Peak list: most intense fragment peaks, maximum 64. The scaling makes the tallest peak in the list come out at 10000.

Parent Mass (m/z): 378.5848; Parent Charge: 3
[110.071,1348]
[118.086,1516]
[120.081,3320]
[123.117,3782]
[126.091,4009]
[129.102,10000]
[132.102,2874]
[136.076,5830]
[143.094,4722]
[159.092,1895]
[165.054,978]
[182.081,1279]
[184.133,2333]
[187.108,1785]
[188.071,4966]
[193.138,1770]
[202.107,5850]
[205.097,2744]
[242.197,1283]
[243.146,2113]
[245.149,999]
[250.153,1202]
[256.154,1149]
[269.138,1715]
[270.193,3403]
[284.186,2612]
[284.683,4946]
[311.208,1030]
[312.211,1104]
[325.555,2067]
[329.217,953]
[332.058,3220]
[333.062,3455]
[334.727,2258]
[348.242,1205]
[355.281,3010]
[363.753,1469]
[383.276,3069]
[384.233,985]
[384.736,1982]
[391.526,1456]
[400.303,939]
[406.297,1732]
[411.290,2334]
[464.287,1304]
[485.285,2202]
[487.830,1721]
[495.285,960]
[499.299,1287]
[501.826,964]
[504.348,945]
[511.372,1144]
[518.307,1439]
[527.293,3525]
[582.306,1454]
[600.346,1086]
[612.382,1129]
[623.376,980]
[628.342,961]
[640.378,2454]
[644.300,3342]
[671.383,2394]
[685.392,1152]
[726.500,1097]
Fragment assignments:
132.102	y(1)
136.076	immonium Y
242.197	a(2)
270.193	b(2)
355.281	a(3)
363.753	b(6)++
383.276	b(3)
411.290	b(7)-H2O++
501.826	b(8)++
511.372	b(4)
623.376	y(5)
726.500	b(6)
Top hit: RLLKSKLYL
Confidence: 0.99
PTMs: none; Calculated mass: 1132.7332 Da; Explained intensity: 19%; Bond coverage: 5 of 8; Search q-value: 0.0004; Source protein: Microsomal glutathione S-transferase 1 (MGST1, P10620); Protein positions: 147-155

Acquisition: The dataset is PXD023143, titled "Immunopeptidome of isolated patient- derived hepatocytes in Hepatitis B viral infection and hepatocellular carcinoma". Species sampled: Homo sapiens. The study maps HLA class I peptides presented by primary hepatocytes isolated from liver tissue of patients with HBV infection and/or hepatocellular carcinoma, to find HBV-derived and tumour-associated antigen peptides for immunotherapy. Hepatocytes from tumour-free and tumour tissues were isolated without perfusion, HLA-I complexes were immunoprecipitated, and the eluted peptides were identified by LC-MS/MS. Experimental condition: extract: HLA-I bound peptides (immunoprecipitation). The samples were not digested with a protease. Acquisition details: instrument Orbitrap Fusion Lumos, fragmentation HCD.